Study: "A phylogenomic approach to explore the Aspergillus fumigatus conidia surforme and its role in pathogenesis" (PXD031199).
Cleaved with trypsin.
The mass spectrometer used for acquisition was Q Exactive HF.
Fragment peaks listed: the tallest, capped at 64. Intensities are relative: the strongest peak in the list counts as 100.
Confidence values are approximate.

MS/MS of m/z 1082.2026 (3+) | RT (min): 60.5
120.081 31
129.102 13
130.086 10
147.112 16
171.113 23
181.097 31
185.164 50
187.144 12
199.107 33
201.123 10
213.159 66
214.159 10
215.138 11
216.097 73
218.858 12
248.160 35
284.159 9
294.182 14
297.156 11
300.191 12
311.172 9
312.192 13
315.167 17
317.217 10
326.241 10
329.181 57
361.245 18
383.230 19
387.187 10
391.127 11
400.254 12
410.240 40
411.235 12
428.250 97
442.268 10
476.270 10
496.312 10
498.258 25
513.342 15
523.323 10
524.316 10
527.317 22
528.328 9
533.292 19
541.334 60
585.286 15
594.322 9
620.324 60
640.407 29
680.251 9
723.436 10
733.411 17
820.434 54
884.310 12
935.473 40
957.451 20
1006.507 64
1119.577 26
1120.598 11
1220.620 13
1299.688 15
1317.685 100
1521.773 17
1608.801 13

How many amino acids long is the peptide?
Its length is 31 residues.

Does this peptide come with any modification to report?
Yes. On the peptide: oxidation on M10 and oxidation on M13.

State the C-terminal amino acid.
K, lysine.

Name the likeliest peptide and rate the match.
IVSQIVTTSM(ox)NEM(ox)GLSGFPTIADSISGDITK [0.99]

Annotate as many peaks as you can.
y13: 1317.685
b4: 428.250
SQ internal: 216.097
b2: 213.159
y10: 1006.507
y6: 620.324
b5: 541.334
SQI internal: 329.181
y8: 820.434
a2: 185.164
y9: 935.473
b4-H2O: 410.240
y2: 248.160
PT internal: 199.107
PT-H2O internal: 181.097
Imm-F: 120.081
b6: 640.407
y11: 1119.577
PTIAD internal: 498.258
GL internal: 171.113
PTIA internal: 383.230
y5: 533.292
y3: 361.245
y15: 1521.773
y7: 733.411
VSQ internal: 315.167
y1: 147.112
a5: 513.342
PTIADS internal: 585.286
y13-H2O: 1299.688
PTI-H2O internal: 294.182
y1-H2O: 129.102
y16: 1608.801
PTI internal: 312.192
y12: 1220.620
TI-CO internal: 187.144
b3: 300.191
a4: 400.254
VSQ-H2O internal: 297.156
M(ox)NE internal: 391.127
TI internal: 215.138
QIVT internal: 442.268
y1-NH3: 130.086
b5-H2O: 523.323
b7-H2O: 723.436
VT internal: 201.123
y4: 476.270
IADS internal: 387.187
SQI-H2O internal: 311.172